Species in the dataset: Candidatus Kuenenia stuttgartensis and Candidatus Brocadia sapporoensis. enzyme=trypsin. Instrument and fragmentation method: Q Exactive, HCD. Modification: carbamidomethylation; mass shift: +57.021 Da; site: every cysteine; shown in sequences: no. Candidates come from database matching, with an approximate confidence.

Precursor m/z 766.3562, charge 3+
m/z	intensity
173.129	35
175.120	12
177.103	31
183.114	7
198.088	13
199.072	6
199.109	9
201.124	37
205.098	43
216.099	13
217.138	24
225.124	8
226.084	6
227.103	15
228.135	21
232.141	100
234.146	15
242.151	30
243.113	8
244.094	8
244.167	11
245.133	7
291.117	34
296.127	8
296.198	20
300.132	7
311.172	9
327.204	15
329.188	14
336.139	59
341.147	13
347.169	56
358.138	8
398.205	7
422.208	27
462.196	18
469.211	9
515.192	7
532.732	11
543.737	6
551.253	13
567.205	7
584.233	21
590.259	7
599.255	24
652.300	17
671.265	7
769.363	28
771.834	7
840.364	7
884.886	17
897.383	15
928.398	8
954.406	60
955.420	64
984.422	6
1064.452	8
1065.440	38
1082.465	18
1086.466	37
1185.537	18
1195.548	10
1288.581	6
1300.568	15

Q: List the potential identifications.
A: ISIQSPENQDVMGEGLHDN[+0.9840]GR
Confidence: near certain, 99%

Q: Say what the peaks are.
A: 173.129 -> a2 | 175.120 -> y1 | 183.114 -> b2-H2O | 198.088 -> internal-QS-H2O | 199.109 -> internal-PE-CO | 201.124 -> b2 | 216.099 -> internal-QS | 226.084 -> internal-EN-H2O | 227.103 -> internal-PE | 232.141 -> y2 | 242.151 -> internal-IQ | 244.094 -> internal-EN | 296.198 -> b3-H2O | 300.132 -> y5²⁺ | 341.147 -> internal-PEN | 347.169 -> y3 | 358.138 -> internal-NQD | 462.196 -> y4 | 469.211 -> y9-H2O²⁺ | 543.737 -> y10²⁺ | 584.233 -> internal-PENQD | 599.255 -> y5 | 769.363 -> y7 | 771.834 -> y14²⁺ | 884.886 -> y16²⁺ | 928.398 -> y17²⁺ | 955.420 -> y9 | 1086.466 -> y10 | 1185.537 -> y11 | 1300.568 -> y12

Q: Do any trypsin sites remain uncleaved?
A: None were missed.